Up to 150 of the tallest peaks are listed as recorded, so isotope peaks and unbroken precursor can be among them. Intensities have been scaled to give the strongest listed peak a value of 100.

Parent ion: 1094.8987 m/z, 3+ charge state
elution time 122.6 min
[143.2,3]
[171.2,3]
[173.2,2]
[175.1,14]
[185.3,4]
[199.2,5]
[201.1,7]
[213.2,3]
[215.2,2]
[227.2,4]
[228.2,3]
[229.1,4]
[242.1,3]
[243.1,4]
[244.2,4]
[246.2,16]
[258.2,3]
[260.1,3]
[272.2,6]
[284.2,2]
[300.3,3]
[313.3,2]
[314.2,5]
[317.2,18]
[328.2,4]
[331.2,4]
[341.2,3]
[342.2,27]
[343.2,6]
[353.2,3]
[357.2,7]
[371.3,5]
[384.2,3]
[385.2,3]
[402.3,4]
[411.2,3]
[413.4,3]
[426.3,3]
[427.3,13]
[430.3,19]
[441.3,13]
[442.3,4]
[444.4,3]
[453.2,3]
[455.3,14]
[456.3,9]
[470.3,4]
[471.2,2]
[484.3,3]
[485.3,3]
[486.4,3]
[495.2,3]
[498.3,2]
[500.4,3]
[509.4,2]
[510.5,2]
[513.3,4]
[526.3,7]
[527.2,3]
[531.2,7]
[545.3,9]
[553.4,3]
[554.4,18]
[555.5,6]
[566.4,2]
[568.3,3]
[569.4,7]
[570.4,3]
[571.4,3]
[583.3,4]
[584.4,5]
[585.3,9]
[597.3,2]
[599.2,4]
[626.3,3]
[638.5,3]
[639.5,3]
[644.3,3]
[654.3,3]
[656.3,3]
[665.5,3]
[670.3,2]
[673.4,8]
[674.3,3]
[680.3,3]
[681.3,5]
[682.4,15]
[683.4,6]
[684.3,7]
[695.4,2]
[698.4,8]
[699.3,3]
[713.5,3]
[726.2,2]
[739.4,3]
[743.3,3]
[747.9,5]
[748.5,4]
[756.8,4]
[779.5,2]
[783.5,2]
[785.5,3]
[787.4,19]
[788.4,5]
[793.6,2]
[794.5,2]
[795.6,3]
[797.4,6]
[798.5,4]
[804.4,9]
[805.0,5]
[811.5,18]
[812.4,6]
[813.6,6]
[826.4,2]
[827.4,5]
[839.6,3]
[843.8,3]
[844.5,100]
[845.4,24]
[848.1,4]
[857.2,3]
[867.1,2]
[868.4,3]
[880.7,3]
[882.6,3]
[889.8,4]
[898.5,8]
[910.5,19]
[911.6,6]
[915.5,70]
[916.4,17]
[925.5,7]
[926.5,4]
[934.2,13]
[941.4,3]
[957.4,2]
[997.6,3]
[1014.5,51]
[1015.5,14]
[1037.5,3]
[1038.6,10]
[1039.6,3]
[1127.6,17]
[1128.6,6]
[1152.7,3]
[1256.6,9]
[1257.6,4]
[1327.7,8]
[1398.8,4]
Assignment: LLDIVQEVQNGSESISTAAAQ[+0.9840]IVAGNQDLAAR - 95%
Monoisotopic mass: 3281.6739 Da; Error: +0.1 ppm; Share of listed intensity explained: 61%; Bonds covered: 23 of 31; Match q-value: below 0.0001; Residues the ladder does not order: G11-A18
Identified fragments: 175.1: y1 | 246.2: y2 | 317.2: y3 | 430.3: y4 | 545.3: y5 | 673.4: y6 | 787.4: y7 | 844.5: y8 | 915.5: y9 | 1014.5: y10 | 1127.6: y11 | 1256.6: y12 | 1327.7: y13 | 1398.8: y14 | 227.2: b2 | 342.2: b3 | 455.3: b4 | 554.4: b5 | 682.4: b6 | 811.5: b7 | 910.5: b8 | 1038.6: b9 | 1152.7: b10 | 826.4: y8-H2O | 934.2: b18-H2O^2+ | 199.2: a2 | 314.2: a3 | 427.3: a4 | 898.5: y9-NH3 or b17-H2O^2+ | 555.5: b5 iso1 | 674.3: y6 iso1 | 683.4: b6 iso1 | 788.4: y7 iso1 | 812.4: b7 iso1 | 845.4: y8 iso1 | 911.6: b8 iso1 | 916.4: y9 iso1 | 1015.5: y10 iso1 | 1039.6: b9 iso1 | 1128.6: y11 iso1 | 1257.6: y12 iso1

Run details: The analysed material came from Salmonella phage SPN3US. Sample conditions: material: cells; medium: M9CA medium with glucose. Digestion enzyme: trypsin. Acquired on Orbitrap Fusion Lumos. The fragment scans are low resolution (about ±0.5 m/z).